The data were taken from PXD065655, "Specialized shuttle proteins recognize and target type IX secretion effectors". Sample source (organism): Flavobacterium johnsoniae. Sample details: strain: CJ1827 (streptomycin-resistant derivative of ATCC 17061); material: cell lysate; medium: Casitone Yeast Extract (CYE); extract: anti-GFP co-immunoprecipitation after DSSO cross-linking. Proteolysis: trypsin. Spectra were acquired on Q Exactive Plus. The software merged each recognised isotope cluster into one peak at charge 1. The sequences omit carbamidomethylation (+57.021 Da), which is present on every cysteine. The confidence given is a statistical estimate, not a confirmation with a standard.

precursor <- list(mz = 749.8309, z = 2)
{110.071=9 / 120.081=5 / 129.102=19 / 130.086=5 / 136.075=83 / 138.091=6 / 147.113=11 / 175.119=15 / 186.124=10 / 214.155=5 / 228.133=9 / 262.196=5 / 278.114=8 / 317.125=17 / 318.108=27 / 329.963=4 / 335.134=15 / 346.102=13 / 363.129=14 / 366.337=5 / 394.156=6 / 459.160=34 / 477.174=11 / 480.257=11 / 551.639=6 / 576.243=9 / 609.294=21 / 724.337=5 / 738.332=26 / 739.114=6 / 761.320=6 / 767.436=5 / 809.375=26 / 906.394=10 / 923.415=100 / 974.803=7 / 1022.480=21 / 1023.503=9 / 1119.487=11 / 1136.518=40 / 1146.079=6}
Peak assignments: immonium F (120.081) | immonium Y (136.075) | y1 (175.119) | int(YN) (278.114) | a3 (335.134) | b3-17 (346.102) | b3 (363.129) | b4-18 (459.160) | b4 (477.174) | y4 (480.257) | b5 (576.243) | y5 (609.294) | y6 (738.332) | b7 (761.320) | y7 (809.375) | y8-17 (906.394) | y8 (923.415) | y9 (1022.480) | y10-17 (1119.487) | y10 (1136.518)
Top candidate: (fo)-NGYNVNAEESAFR
Reliability: 0.85
Modified residues: formylation on the N-terminus
Theoretical neutral mass: 1497.6484 Da
Matched intensity: 72%
Cleavages seen: 8 of 12
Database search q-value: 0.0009
Precursor neutral mass: 1497.647 Da
Order not fixed by the main ion series: N1-Y3, S10-F12